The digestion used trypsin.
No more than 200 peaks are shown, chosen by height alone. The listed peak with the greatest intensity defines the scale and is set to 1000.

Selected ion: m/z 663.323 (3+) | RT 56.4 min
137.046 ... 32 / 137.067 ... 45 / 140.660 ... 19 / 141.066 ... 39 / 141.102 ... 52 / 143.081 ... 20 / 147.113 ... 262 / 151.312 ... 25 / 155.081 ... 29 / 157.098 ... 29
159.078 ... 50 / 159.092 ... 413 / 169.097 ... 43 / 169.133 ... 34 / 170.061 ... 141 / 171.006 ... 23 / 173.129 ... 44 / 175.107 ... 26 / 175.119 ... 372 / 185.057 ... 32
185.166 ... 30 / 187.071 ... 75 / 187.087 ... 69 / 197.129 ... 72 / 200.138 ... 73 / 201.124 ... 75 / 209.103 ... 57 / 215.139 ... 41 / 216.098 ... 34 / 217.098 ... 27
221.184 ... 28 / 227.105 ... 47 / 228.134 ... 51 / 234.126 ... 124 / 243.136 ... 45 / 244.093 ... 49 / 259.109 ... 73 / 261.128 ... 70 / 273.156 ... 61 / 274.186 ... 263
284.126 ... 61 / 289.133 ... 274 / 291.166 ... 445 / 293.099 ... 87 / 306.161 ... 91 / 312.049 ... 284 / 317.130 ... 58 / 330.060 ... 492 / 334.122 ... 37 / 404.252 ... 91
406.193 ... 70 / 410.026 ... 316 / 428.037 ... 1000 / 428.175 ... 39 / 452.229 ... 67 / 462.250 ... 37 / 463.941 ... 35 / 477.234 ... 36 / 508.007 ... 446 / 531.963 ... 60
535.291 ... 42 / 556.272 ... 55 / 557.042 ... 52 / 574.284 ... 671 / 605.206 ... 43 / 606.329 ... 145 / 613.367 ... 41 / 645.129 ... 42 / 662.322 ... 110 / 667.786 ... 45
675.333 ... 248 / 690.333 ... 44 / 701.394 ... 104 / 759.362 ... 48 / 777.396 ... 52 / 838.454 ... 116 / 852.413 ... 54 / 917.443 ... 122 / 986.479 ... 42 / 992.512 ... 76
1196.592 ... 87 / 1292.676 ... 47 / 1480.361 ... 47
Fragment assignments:
y1: 147.11
W immonium: 159.09
ADG internal: 244.09
y3-H2O: 273.16
PAD internal: 284.13
y3: 291.17
a2: 306.16
y4: 406.19
y5: 477.23
y6-H2O: 556.27
y6: 574.28
y7: 675.33
y10: 992.51
y12: 1196.59
Call: WFNESKGFGFITPADGSK
Confidence: 90%
Modifications: none | Formula: C93H130N22O27 | Calculated monoisotopic mass: 1986.9476 Da | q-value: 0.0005 | Neutral mass: 1986.947 Da | Order not shown by the fragments: W1-K6, G7-F8, G9-I11, G16-S17